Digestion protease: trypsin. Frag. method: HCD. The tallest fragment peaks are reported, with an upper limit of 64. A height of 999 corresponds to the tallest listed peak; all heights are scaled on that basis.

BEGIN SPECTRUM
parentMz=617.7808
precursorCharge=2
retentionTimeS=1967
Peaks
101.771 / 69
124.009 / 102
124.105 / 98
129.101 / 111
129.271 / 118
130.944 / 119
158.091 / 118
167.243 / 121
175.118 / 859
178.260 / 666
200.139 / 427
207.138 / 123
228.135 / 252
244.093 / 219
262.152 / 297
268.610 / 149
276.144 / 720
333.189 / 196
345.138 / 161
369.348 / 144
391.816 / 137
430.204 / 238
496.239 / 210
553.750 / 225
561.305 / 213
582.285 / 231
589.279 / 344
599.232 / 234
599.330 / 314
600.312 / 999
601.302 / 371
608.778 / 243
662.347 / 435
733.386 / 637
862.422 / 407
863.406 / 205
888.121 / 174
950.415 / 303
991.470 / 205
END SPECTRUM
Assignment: AGDEEATEEKR
P(correct): 99%
Close rivals: -
Elemental formula: C48H79N15O23
Mass error: -0.2 ppm
Matched intensity: 34%
Cleavages seen: 7 of 10
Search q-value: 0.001
Order not shown by the fragments: A1-G2, E8-K10
Explained peaks: 175.118 [y1] | 733.386 [y6] | 662.347 [y5] | 862.422 [y7] | 608.778 [prec-H2O²⁺] | 553.750 [y9²⁺] | 244.093 [b3] | 561.305 [y4] | 496.239 [y8²⁺] | 991.470 [y8] | 158.091 [y1-NH3]